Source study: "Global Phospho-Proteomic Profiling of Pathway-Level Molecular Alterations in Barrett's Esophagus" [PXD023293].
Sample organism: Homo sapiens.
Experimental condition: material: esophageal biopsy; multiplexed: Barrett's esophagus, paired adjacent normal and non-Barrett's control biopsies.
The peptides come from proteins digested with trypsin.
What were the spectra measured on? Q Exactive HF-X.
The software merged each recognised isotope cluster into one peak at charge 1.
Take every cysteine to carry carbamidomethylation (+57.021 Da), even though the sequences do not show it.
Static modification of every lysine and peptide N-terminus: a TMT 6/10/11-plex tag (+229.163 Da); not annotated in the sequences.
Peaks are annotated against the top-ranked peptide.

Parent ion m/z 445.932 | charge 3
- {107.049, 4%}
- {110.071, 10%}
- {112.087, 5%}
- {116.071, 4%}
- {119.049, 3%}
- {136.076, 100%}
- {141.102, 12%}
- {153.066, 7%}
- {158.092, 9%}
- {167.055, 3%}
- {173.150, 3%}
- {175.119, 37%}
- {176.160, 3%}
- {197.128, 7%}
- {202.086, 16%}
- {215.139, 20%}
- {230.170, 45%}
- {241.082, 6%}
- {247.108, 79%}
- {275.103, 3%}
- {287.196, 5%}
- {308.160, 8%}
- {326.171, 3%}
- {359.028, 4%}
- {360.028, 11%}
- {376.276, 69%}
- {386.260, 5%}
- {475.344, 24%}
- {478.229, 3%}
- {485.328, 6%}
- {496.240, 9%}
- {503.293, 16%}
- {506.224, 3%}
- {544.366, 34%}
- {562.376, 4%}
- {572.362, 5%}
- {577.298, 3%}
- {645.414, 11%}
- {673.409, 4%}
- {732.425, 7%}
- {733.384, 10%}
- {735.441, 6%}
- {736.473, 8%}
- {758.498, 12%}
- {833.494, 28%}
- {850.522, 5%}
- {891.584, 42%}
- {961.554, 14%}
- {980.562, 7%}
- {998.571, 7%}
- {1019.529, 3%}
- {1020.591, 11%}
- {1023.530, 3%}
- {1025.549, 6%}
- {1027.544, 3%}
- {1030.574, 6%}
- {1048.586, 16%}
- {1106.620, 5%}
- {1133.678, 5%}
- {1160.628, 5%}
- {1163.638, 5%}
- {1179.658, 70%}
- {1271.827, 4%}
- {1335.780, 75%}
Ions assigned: 175.119 [y1 +R] | 503.293 [y4 +QSL] | 833.494 [b3 +MKD] | 961.554 [b4 +Q] | 1048.586 [b5 +S] | 158.092 [y1-NH3] | 1030.574 [b5-H2O] | 1020.591 [a5] | 1335.780 [prec] | 112.087 [R-NH3 immonium] | 230.170 [tag ion]
Proposed sequence: MKDQSLR 90%
Formula: C51[13C]8H104N14[15N]2O16S
Theoretical neutral mass: 1334.7746 Da
Intensity explained: 27%
Bond coverage: 4 of 6
Observed mass: 1334.774 Da
Stretches of unproven order: M1-D3